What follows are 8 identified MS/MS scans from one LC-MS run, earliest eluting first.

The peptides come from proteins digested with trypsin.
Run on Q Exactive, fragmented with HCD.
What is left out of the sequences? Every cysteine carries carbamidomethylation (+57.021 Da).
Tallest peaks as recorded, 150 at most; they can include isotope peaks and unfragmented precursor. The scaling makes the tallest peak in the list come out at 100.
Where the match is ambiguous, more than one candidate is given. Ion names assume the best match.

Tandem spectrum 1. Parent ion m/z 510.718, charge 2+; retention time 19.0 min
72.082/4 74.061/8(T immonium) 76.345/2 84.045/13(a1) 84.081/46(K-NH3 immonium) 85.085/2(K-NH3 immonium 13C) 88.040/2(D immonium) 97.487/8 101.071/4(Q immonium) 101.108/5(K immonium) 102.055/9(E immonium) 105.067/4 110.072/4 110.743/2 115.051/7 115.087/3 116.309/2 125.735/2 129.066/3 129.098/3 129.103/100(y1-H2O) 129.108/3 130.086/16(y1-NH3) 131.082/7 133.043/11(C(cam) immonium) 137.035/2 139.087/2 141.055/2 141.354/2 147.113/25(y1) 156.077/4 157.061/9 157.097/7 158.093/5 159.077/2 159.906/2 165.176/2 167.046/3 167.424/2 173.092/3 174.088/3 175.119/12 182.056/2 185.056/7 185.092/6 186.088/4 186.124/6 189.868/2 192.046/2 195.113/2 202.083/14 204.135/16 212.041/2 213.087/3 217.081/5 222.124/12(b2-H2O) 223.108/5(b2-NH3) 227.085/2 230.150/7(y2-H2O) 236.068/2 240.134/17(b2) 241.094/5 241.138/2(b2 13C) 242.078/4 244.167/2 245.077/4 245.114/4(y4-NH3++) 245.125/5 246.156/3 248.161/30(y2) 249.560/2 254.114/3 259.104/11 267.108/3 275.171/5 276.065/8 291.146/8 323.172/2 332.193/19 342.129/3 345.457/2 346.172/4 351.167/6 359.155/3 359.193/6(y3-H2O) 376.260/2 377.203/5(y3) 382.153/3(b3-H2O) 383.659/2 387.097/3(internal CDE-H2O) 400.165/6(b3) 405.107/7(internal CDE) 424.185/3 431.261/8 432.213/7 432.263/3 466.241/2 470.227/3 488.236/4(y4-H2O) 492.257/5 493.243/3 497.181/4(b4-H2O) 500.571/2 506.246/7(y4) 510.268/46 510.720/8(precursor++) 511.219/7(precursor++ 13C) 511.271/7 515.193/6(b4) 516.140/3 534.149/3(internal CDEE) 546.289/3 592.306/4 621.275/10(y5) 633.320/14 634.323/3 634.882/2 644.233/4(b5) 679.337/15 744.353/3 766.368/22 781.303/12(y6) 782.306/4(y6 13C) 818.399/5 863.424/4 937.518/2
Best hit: [-17.0265]-QKCDEETK
Reliability: secure, 99%
Alternative assignments: none in contention
PTMs: cyclisation to pyroglutamate on the N-terminus
Chemical formula: C40H65N11O18S
Bond coverage: 6 of 7
Order not fixed by the main ion series: Q1-K2

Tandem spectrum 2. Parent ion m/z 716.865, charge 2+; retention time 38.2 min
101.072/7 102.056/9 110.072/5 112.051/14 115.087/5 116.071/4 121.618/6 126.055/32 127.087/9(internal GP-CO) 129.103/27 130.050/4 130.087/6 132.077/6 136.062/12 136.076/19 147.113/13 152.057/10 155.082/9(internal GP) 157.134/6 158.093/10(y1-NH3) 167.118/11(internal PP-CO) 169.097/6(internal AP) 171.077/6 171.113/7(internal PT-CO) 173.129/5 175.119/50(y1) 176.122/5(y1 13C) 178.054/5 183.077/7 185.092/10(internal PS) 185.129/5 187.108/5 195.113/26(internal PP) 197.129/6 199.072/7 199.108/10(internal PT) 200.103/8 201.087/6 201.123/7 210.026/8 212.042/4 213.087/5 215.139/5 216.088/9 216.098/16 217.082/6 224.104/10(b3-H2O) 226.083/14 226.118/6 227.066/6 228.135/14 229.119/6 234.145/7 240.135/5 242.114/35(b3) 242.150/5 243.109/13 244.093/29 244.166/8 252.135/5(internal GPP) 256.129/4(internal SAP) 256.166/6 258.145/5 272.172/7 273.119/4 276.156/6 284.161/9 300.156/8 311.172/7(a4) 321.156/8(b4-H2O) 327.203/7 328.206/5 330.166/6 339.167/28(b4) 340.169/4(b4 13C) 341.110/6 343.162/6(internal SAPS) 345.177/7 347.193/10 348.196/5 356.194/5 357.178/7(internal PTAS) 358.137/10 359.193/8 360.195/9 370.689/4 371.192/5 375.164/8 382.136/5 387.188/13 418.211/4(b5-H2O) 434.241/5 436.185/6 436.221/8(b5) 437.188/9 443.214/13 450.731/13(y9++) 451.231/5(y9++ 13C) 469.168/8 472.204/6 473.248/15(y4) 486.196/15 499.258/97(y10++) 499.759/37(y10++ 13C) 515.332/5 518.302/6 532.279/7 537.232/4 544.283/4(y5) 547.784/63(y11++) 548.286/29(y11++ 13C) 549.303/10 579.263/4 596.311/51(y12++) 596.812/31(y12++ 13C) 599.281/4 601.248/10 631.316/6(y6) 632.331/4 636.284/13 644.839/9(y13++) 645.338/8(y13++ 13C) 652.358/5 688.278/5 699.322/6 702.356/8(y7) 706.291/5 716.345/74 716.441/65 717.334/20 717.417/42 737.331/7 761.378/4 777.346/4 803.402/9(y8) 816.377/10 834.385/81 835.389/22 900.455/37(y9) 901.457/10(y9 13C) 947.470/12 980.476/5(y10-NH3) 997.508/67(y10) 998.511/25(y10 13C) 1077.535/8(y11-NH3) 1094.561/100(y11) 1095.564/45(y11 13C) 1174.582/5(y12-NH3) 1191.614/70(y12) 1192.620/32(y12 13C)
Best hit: SGPPPPPTASAPSNR
Reliability: secure, 99%
Alternative assignments: none in contention
PTMs: none
Chemical formula: C61H97N19O21
Bond coverage: 11 of 14
Order not fixed by the main ion series: S1-G2, P12-N14

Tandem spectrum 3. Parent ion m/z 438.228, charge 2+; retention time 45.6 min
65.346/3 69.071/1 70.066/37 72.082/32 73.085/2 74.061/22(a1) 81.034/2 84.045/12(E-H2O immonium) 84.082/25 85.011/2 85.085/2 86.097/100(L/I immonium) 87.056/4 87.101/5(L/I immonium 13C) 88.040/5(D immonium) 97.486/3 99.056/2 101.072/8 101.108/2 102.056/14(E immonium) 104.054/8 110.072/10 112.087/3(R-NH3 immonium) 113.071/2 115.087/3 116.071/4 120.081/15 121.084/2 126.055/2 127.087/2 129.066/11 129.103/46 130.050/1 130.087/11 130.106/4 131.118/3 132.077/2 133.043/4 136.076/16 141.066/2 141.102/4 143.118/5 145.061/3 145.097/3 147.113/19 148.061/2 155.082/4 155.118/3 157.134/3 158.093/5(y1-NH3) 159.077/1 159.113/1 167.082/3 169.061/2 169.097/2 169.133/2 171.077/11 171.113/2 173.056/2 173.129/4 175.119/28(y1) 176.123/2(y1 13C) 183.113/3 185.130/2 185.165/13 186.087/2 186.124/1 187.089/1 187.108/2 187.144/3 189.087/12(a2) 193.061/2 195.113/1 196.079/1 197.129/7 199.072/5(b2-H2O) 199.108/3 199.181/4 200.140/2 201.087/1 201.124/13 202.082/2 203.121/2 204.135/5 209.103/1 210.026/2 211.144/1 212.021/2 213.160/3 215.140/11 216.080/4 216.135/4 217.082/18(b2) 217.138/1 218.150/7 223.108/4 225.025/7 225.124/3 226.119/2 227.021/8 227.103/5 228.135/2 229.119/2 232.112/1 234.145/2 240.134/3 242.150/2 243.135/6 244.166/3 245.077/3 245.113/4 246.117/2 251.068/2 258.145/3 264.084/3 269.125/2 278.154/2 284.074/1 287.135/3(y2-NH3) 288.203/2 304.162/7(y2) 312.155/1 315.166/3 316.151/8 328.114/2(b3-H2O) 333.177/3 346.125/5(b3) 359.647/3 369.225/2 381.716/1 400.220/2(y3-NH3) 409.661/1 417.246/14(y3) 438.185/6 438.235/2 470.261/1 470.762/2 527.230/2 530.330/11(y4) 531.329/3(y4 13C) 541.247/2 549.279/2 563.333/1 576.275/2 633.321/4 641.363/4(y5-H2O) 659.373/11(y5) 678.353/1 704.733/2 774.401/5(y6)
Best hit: TDELIER
Reliability: probable, 90%
Alternative assignments: none in contention
PTMs: none
Chemical formula: C36H62N10O15
Bond coverage: 6 of 6
Order not fixed by the main ion series: none

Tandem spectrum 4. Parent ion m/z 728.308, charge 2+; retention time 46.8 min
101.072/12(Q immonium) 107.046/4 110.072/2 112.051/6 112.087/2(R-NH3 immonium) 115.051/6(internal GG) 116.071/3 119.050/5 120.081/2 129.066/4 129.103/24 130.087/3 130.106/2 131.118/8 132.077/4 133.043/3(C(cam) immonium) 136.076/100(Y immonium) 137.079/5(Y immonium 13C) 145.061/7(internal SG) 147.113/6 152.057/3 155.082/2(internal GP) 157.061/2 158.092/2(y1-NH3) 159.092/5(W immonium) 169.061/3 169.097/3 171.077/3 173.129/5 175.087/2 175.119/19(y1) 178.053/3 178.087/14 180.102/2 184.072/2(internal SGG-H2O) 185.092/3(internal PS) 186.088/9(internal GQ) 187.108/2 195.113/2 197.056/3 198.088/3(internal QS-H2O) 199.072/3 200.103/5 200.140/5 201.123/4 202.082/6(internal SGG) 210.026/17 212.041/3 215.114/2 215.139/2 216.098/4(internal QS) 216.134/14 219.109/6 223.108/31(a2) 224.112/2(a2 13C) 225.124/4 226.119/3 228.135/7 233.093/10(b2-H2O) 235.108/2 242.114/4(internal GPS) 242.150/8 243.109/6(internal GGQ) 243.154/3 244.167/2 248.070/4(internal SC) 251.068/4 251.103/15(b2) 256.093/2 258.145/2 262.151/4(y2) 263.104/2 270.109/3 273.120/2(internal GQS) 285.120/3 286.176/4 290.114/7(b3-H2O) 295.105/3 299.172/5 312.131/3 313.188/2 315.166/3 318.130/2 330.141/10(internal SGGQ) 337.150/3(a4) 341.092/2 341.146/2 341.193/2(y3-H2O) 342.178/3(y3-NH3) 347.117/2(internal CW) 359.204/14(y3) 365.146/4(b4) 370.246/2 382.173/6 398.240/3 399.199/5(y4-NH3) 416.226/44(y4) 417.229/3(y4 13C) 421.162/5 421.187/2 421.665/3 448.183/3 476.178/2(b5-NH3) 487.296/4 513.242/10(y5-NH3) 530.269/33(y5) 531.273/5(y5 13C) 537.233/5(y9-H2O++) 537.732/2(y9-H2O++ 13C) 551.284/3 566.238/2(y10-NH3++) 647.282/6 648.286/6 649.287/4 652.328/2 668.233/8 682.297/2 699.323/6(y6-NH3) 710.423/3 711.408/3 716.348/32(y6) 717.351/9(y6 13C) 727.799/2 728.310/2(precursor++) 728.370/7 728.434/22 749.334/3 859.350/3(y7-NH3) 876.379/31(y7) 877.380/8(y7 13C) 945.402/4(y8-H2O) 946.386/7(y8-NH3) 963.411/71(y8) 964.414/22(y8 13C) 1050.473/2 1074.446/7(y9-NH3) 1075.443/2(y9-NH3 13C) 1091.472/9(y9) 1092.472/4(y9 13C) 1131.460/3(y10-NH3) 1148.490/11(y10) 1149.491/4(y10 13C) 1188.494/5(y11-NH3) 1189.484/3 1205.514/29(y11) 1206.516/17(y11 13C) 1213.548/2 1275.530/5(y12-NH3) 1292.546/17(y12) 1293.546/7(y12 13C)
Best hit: YSGGQSCWNGPSR
Reliability: secure, 99%
Alternative assignments: none in contention
PTMs: only the fixed ones
Chemical formula: C60H86N20O21S
Bond coverage: 12 of 12
Order not fixed by the main ion series: none

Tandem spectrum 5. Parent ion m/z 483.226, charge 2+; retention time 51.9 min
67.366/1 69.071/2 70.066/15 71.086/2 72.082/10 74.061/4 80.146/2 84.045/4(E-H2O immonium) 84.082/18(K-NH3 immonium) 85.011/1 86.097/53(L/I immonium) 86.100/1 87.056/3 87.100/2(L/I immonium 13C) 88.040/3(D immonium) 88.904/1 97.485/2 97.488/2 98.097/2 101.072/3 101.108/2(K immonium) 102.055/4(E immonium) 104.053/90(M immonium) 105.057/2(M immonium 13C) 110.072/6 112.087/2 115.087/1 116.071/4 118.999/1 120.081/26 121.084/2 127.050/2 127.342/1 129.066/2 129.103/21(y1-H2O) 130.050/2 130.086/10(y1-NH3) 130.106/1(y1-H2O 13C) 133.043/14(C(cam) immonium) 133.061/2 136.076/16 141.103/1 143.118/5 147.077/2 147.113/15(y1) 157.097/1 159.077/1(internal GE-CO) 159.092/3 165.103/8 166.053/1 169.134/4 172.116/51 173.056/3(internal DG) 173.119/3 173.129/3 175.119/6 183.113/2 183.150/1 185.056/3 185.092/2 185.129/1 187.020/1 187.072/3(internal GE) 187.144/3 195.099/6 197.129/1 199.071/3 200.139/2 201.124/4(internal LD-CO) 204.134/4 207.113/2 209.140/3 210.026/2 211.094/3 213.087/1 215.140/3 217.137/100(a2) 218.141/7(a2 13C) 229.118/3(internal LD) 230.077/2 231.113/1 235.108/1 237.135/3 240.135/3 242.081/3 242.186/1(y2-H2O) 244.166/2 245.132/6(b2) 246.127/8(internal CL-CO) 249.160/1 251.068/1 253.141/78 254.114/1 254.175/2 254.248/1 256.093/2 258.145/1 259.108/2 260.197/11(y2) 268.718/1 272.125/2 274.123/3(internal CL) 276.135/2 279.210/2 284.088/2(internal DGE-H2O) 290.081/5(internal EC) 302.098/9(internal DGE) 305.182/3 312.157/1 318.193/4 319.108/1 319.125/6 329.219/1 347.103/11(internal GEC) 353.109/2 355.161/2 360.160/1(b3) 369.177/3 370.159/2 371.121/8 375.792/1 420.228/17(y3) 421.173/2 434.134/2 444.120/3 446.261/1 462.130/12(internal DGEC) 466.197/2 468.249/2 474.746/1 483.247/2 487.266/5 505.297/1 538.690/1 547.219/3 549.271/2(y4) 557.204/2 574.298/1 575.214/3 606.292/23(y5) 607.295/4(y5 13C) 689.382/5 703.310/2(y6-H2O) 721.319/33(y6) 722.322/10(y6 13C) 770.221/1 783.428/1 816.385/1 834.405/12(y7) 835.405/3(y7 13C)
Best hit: MLDGECLK
Reliability: secure, 99%
Alternative assignments: none in contention
PTMs: only the fixed ones
Chemical formula: C39H68N10O14S2
Bond coverage: 7 of 7
Order not fixed by the main ion series: none

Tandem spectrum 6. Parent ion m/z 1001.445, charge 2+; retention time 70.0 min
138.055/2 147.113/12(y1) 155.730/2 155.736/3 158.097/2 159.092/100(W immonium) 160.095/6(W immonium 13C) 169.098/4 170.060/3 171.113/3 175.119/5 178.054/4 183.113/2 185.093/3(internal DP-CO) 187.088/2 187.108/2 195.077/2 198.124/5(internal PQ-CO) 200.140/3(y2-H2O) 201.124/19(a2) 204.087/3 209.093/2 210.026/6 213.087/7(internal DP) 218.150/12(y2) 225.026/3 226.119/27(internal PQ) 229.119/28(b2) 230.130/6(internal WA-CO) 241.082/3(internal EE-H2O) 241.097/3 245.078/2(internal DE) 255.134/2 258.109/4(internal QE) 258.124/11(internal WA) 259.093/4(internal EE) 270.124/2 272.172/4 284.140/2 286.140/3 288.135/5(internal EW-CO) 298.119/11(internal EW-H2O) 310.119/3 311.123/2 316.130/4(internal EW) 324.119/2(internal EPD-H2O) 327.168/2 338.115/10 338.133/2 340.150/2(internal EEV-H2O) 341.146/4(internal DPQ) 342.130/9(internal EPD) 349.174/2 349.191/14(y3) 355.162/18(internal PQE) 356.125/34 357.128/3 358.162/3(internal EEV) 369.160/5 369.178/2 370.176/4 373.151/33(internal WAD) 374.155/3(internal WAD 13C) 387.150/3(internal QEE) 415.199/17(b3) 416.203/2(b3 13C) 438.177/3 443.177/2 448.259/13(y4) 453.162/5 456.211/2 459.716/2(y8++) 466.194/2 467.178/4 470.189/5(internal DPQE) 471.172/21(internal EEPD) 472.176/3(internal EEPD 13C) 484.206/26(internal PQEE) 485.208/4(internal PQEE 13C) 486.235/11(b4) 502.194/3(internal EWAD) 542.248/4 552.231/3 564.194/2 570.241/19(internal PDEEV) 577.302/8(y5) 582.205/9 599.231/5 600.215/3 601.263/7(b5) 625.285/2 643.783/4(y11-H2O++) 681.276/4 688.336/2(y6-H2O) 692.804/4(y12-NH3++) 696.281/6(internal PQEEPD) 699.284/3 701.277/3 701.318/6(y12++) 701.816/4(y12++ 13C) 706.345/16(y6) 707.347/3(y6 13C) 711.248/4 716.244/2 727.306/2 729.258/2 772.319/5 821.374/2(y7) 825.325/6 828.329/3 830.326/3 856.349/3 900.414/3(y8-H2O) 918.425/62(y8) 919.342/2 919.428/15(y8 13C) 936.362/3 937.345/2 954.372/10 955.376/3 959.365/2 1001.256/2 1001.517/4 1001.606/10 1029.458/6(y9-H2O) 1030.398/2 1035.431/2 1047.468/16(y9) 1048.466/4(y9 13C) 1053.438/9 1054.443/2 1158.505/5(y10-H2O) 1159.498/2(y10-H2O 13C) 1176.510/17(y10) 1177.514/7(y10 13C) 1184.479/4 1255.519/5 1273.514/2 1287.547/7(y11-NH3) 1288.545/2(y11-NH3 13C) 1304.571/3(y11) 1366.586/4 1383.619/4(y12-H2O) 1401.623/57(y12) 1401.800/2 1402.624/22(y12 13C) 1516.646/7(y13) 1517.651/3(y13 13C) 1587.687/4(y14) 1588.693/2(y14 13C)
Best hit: VEWADPQEEPDEEVMAK
Reliability: secure, 99%
Alternative assignments: none in contention
PTMs: none
Chemical formula: C86H128N20O33S
Bond coverage: 15 of 16
Order not fixed by the main ion series: V1-E2

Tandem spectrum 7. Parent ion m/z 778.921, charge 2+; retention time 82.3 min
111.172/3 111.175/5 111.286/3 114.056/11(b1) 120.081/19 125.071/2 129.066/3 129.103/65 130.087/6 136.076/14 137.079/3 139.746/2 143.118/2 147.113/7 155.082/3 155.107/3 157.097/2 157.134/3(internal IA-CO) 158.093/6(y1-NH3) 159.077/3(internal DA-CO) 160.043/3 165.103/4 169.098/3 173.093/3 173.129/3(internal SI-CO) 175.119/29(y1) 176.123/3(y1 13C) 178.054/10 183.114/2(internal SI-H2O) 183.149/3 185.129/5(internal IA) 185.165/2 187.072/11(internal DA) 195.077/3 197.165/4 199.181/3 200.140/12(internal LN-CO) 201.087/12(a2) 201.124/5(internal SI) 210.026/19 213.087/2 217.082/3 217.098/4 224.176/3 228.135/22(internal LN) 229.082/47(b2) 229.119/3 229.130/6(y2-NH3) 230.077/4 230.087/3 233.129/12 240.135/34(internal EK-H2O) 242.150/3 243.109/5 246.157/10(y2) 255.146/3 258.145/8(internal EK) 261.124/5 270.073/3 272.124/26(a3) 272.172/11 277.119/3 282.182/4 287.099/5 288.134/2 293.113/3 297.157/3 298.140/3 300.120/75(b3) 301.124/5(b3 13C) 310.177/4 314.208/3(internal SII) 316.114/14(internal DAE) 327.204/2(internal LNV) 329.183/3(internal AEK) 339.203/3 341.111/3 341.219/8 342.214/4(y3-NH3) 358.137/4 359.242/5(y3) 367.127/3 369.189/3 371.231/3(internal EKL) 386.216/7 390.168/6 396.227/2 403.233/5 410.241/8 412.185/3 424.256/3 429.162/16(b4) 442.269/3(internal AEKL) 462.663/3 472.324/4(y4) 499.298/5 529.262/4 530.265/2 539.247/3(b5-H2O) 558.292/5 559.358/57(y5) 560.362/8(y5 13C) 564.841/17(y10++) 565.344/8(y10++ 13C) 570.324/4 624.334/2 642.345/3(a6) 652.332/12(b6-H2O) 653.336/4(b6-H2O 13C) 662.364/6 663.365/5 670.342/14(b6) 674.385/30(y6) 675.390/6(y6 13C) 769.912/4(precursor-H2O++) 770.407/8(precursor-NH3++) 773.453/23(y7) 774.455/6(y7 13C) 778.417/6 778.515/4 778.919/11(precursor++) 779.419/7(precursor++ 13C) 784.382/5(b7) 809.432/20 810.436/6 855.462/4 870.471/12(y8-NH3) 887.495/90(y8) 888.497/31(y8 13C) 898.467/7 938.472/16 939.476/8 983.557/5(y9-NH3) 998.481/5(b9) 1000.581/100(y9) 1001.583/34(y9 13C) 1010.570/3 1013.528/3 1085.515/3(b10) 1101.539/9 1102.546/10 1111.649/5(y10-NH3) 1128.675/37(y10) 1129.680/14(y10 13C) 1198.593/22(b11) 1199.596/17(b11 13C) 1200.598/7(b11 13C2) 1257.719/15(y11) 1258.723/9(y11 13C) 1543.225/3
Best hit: [+42.0106]-ADAEKLNVDSIIAR
Reliability: secure, 99%
Alternative assignments: none in contention
PTMs: acetylation on the N-terminus
Chemical formula: C66H113N19O24
Bond coverage: 13 of 13
Order not fixed by the main ion series: none

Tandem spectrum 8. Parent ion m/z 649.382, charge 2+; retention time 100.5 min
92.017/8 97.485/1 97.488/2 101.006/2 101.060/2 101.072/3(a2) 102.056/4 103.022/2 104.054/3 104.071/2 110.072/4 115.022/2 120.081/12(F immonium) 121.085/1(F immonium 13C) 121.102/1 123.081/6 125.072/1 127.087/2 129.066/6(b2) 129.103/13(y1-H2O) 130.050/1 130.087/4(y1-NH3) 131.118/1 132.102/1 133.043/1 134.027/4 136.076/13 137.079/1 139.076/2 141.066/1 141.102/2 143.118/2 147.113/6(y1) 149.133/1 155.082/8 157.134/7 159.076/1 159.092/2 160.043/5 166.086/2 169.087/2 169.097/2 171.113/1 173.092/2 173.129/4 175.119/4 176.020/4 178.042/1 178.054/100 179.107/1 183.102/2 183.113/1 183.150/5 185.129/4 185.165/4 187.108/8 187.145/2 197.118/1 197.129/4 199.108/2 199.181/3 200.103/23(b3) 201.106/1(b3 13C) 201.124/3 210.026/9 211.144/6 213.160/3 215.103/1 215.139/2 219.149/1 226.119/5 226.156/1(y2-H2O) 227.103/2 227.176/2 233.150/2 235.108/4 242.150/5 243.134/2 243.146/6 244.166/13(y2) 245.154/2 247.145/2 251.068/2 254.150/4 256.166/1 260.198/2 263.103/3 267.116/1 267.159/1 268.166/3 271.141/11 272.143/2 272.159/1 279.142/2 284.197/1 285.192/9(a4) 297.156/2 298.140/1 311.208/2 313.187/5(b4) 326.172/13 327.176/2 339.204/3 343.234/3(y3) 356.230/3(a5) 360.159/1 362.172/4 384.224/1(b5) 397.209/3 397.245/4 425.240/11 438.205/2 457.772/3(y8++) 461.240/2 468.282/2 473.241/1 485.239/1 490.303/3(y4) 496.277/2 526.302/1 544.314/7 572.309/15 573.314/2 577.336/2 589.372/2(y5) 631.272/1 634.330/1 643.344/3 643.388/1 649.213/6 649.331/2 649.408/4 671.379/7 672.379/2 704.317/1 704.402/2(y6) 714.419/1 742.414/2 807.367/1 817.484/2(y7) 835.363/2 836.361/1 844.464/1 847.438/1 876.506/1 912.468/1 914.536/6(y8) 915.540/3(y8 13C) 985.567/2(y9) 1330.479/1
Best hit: AGALAPIDVFVPK
Reliability: secure, 99%
Alternative assignments: none in contention
PTMs: none
Chemical formula: C62H100N14O16
Bond coverage: 11 of 12
Order not fixed by the main ion series: A1-G2